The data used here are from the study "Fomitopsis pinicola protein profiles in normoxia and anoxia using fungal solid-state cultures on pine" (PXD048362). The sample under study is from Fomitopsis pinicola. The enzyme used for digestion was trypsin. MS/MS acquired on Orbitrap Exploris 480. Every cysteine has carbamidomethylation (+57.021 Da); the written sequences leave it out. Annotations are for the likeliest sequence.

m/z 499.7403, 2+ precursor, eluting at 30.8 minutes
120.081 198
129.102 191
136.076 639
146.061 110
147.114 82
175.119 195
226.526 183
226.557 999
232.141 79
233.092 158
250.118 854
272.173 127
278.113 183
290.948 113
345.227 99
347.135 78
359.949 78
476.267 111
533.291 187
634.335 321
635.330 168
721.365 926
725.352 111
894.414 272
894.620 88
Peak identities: 136.076 = imm. Y, 175.119 = y1, 232.141 = y2, 250.118 = a2, 278.113 = b2, 345.227 = y3, 347.135 = b3-18, 476.267 = y4, 533.291 = y5, 634.335 = y6, 721.365 = y7
Likeliest peptide: NYSTGMLGR
Est. probability: 99%
Close rivals: n/a
Mods: none; Formula: C41H67N13O14S; Theoretical neutral mass: 997.4651 Da; Matched intensity: 56%; Neutral mass: 997.466 Da